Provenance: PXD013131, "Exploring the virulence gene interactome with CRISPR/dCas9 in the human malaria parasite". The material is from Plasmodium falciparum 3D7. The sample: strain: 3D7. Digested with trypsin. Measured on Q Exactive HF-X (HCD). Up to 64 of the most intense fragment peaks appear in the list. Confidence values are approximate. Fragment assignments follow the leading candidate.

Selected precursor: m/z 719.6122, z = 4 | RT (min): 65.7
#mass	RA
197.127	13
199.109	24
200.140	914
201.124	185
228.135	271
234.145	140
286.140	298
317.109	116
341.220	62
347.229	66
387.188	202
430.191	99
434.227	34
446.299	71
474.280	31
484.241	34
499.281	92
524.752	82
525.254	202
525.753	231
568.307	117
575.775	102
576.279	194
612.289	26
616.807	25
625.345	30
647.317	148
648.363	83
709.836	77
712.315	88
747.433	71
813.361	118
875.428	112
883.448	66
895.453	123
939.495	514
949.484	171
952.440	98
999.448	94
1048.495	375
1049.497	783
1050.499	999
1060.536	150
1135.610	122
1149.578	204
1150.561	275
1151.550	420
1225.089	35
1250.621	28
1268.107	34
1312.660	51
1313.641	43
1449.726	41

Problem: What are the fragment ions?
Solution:
  234.145 y2
  347.229 y3
  446.299 y4
  648.363 y6
  747.433 y7
  949.484 y9
  1149.578 y11
  1312.660 y12
  1449.726 y13
  895.453 y16 2+
  1060.536 y19 2+
  1268.107 y23 2+
  883.448 y24 3+
  228.135 b2
  341.220 b3
  576.279 b15 3+
  200.140 a2
  317.109 internal SND
  430.191 internal LSND

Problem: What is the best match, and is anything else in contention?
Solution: NILSNDVTQTPDKHYSISDVSDVLSK
Estimated confidence: almost certain, 99%
Competing matches: none found

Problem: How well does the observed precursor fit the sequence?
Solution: The error is -1.7 ppm relative to the theoretical m/z of 719.6135.

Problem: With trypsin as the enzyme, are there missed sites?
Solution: missed=1; after K13.

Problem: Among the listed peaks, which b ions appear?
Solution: b2, b3 and b15.

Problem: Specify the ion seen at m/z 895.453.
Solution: m/z 895.453 represents y16 2+, namely the last 16 residues (PDKHYSISDVSDVLSK), charge 2+.